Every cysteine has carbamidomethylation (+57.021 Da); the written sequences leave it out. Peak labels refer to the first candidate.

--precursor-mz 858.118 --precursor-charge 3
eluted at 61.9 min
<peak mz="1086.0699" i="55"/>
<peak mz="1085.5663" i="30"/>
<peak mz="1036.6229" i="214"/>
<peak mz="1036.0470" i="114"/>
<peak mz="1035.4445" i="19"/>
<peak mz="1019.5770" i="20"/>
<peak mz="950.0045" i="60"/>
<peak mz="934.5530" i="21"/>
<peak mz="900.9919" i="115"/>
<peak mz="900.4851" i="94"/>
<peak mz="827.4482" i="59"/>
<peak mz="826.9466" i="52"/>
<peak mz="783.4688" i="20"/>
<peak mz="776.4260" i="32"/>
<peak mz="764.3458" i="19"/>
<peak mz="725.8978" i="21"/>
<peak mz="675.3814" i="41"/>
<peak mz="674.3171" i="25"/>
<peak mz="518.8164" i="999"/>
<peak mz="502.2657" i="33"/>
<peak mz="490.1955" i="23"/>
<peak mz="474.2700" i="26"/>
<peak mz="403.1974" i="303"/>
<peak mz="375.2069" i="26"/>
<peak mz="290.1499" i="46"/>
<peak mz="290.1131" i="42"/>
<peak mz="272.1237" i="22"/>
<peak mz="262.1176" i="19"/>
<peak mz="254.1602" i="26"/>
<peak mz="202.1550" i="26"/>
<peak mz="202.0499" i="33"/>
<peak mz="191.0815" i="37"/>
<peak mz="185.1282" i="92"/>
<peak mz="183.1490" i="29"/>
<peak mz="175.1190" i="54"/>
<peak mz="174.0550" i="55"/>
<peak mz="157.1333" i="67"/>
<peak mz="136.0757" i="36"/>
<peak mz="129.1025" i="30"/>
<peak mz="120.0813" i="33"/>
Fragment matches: 120.08 [imm. F], 157.13 [a(2)], 175.12 [y(1)], 185.13 [b(2)], 254.16 [int. PR], 262.12 [int. AW[+31.9898]-CO], 272.12 [int. VGD], 290.11 [int. AW[+31.9898]], 375.21 [a(3)], 403.20 [b(3)], 474.27 [a(4)], 490.20 [int. W[+31.9898]VGD], 502.27 [b(4)], 518.82 [y(9) 2+], 674.32 [b(6)], 675.38 [y(12) 2+], 725.90 [y(13) 2+], 776.43 [y(14) 2+], 783.47 [y(7)], 826.95 [y(15) 2+], 827.45 [y(15) 2+ isotope], 900.49 [y(16) 2+], 900.99 [y(16) 2+ isotope], 1036.05 [y(19) 2+], 1036.62 [y(9)], 1085.57 [y(20) 2+], 1086.07 [y(20) 2+ isotope]
Top candidate: LAW[+31.9898]VGDVFTTTPTDPRPLTSPLR
Reliability: probable, 90%
Chemical formula: C116H182N30O36
Calculated mass: 2571.3333 Da
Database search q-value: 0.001
Neutral mass: 2571.332 Da

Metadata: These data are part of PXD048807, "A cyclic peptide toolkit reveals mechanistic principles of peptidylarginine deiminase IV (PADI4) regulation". The biological source of the sample is Mus musculus. Sample conditions: strain: E14 mouse embryonic stem cells; material: cell lysate; genotype: stable expression of human PADI4; extract: cyclic peptide pull-down. The peptides come from proteins digested with trypsin. Precursors were fragmented using HCD; instrument: Q Exactive.